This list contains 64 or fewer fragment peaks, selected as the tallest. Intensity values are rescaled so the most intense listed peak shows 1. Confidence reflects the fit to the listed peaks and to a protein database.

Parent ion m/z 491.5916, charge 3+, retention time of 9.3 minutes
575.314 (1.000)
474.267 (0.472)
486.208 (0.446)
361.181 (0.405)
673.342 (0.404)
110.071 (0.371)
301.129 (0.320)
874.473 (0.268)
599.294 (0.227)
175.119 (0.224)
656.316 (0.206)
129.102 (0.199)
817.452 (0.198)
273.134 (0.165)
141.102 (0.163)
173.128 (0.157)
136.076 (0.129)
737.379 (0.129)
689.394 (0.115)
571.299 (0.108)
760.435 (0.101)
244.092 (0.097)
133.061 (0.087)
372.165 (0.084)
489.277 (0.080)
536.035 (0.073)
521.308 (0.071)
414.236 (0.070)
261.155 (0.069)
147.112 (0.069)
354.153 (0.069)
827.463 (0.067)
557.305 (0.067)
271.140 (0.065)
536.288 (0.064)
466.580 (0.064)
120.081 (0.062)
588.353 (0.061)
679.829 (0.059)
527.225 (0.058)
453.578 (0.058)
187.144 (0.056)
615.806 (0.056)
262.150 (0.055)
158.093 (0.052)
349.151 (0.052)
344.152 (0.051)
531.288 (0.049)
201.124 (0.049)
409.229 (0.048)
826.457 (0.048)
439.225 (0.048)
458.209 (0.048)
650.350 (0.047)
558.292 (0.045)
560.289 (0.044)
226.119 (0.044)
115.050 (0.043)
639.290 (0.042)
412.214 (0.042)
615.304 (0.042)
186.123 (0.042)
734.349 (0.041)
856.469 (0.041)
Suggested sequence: HYANIGK(gg)TLGER
Match confidence: near certain, 99%
Modifications: a diglycine remnant of ubiquitin on K7 | Molecular formula: C63H101N21O20 | Calculated monoisotopic mass: 1471.7532 Da | Matched intensity: 61% | Protein: Regulator of microtubule dynamics protein 2 (Rmdn2, Q8BSE0) | Location: 239-250 | Taxon: Mus musculus | Precursor neutral mass: 1471.753 Da
Peak annotations: 175.119 y1 +R; 361.181 y3 +GE; 474.267 y4 +L; 575.314 y5 +T; 817.452 y6 +K(gg); 409.229 y6++; 874.473 y7 +G; 301.129 b2 +HY; 372.165 b3 +A; 486.208 b4 +N; 599.294 b5 +I; 656.316 b6 +G; 158.093 y1-NH3; 344.152 y3-NH3; 557.305 y5-H2O; 558.292 y5-NH3; 856.469 y7-H2O; 354.153 b3-H2O; 639.290 b6-NH3; 273.134 a2; 571.299 a5; 349.151 int(YAN); 110.071 H immonium; 136.076 Y immonium

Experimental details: Sample source (organism): Mus musculus. Experimental condition: material: liver tissue; health: tumour-adjacent tissue. The proteins underwent trypsin digestion. Fragmentation: HCD; instrument: Orbitrap Fusion.